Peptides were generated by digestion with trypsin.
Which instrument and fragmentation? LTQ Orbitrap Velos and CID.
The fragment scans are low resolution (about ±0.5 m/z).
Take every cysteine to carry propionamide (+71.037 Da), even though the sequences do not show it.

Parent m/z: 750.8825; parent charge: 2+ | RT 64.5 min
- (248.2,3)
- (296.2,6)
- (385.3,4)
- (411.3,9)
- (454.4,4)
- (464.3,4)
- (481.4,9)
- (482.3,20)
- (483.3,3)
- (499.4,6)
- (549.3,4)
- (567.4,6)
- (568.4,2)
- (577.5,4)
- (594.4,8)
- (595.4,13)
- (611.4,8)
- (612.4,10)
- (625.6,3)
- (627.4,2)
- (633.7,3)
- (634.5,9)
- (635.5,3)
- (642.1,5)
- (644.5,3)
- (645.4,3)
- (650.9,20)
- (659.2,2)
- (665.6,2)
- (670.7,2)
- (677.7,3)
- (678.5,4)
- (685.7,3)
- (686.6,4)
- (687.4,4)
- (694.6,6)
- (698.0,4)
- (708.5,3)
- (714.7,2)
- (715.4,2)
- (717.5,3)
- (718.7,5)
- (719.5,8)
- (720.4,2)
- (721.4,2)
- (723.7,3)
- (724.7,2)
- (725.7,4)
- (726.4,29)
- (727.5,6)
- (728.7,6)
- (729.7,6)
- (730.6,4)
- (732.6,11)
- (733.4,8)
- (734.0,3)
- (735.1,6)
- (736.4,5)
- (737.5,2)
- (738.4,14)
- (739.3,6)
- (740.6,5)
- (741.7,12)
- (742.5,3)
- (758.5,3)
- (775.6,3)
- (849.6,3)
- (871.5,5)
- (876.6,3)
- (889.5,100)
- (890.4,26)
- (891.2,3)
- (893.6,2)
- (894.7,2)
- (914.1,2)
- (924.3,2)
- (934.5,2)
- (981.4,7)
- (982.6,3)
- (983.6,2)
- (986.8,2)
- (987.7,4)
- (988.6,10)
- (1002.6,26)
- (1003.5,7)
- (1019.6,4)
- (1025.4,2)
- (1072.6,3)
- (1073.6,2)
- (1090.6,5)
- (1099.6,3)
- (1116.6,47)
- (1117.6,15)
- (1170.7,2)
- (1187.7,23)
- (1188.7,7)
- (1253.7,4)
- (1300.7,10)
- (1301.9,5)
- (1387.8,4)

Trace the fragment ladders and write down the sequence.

At charge 2+, a precursor m/z of 750.8825 gives a neutral mass of 1499.750 Da.

y ladder (C-terminus first), start = water + proton (19.018):
y2 248.2: +229.2 = possibly D + N, or K/Q + T (order not shown)
y3 411.3: +163.1 = Y
y5 611.4: +200.1 = possibly A + E, or L/I + S, or T + V (order not shown)
y6 726.4: +115.0 = D
y7 889.5: +163.1 = Y
y8 1002.6: +113.1 = L/I
y9 1116.6: +114.0 = N
y10 1187.7: +71.1 = A
y11 1300.7: +113.0 = L/I
y12 1387.8: +87.1 = S
Subtract the last y ion from the whole peptide (MH+): 113.0 = L/I

With a proton (1.007) as the starting point, the b ladder from the N-terminus reads:
b ion 385.3: +384.3 = a gap, left open
b ion 499.4: +114.1 = N
b ion 612.4: +113.0 = L/I
b ion 775.6: +163.2 = Y
b ion 1019.6: +244.0 = possibly D + E, or F + P, or L/I + M, or M(+15.99) + P (order not shown)
b ion 1090.6: +71.0 = A
b ion 1253.7: +163.1 = Y
MH+ minus water minus the last b ion: 229.0 = possibly D + N, or K/Q + T (order not shown)

From b 1019.6, y 611.4 and the neutral mass: 129.2 = E

Reading, N- to C-terminus: LSLANLYDEAY[229.2] (unresolved stretches are given as masses). Leu and Ile weigh the same, so both are written L.

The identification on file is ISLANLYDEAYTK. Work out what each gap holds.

229.2: TK, 229.143 by calculation
Total: 1499.751 Da calculated, 1499.750 Da from the precursor.

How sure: 99%
Fragment assignments: 248.2 y2, 296.2 b3-H2O, 385.3 b4, 411.3 y3, 481.4 b5-H2O, 482.3 y4 or b5-NH3, 499.4 b5, 594.4 b6-H2O or y10^2, 595.4 b6-NH3, 611.4 y5, 612.4 b6, 650.9 y11^2, 726.4 y6, 727.5 y6 isotope, 741.7 precursor-H2O^2, 758.5 b7-NH3, 775.6 b7, 871.5 y7-H2O, 889.5 y7, 1002.6 y8, 1003.5 y8 isotope, 1019.6 b9, 1072.6 b10-H2O, 1090.6 b10, 1099.6 y9-NH3, 1116.6 y9, 1117.6 y9 isotope, 1187.7 y10, 1188.7 y10 isotope, 1253.7 b11, 1300.7 y11, 1301.9 y11 isotope, 1387.8 y12